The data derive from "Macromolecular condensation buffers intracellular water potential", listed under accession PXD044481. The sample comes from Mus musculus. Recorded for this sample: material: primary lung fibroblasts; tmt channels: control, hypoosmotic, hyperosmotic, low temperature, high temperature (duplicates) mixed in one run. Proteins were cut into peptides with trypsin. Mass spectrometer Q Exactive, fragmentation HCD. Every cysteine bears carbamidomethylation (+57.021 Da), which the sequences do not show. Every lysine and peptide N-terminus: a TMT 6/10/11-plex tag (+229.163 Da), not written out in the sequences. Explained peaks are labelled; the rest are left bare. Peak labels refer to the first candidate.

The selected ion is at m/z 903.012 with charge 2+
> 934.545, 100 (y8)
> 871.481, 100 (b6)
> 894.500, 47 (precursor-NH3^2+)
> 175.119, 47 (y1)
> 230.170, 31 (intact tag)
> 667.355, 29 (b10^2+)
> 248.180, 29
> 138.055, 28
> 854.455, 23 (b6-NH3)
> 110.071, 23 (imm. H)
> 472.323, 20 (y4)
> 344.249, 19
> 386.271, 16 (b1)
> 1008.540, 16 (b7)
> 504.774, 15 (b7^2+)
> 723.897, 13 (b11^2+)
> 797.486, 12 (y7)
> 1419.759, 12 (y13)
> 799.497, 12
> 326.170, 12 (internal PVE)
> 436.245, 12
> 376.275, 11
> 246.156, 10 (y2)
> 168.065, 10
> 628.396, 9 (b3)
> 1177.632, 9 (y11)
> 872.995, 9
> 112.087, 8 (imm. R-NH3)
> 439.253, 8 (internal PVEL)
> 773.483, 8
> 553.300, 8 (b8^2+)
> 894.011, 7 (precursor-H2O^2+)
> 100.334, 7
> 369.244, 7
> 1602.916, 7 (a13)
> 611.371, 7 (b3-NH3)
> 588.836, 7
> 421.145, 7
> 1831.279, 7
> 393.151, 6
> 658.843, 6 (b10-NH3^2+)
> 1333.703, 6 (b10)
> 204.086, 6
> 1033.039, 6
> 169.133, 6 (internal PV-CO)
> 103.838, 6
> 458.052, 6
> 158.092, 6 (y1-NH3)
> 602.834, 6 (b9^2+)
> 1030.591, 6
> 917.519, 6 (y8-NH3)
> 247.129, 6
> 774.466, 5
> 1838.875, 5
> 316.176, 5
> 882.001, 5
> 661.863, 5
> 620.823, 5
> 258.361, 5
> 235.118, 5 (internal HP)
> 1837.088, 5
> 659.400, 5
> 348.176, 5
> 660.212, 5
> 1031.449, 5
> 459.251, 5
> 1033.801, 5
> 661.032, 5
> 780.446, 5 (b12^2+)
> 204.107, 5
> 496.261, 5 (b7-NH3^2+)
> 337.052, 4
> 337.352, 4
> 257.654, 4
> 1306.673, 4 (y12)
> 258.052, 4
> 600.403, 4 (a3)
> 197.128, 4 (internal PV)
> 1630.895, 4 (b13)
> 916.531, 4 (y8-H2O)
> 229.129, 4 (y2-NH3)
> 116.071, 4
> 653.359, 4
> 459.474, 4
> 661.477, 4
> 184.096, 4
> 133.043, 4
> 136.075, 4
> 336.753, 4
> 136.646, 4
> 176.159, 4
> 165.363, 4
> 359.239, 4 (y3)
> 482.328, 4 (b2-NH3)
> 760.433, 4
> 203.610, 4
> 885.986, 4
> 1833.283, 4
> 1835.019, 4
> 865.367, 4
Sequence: RLEAGDHPVELLAR
Posterior probability: 0.99
Share of listed intensity explained: 64%
Bond coverage: 11 of 13
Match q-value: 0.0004
Source protein: SPARC (Sparc, P07214)